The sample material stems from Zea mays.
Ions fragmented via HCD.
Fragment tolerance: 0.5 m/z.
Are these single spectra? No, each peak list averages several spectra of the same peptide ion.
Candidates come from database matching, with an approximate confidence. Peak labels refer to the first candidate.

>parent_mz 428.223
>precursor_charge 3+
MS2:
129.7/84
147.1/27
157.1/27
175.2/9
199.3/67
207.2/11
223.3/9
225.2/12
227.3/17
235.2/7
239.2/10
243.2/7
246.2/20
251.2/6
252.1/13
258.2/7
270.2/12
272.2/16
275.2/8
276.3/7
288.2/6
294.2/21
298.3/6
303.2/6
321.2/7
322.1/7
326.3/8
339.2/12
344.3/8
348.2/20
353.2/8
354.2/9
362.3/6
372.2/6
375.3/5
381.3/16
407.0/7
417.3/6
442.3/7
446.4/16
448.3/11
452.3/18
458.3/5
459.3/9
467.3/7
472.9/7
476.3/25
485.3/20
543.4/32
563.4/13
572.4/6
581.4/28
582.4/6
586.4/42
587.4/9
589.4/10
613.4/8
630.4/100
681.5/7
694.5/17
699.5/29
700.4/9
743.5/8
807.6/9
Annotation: 147.1 y1 | 294.2 y2 | 381.3 y3 | 452.3 y4 | 581.4 y5 | 694.5 y6 | 807.6 y7 | 472.9 y8^2 | 339.2 b3 | 476.3 b4 | 589.4 b5 | 563.4 y5-18 | 321.2 b3-18 | 322.1 b3-17 | 458.3 b4-18 | 459.3 b4-17 | 448.3 a4 | 582.4 y5+i
Peptide matches:
1) NSHHIIEASFK (0.99)
Modifications: none; Formula: C57H87N17O17; Theoretical neutral mass: 1281.6466 Da; Share of listed intensity explained: 25%; Bonds covered: 8 of 10; Residues the ladder does not order: N1-H3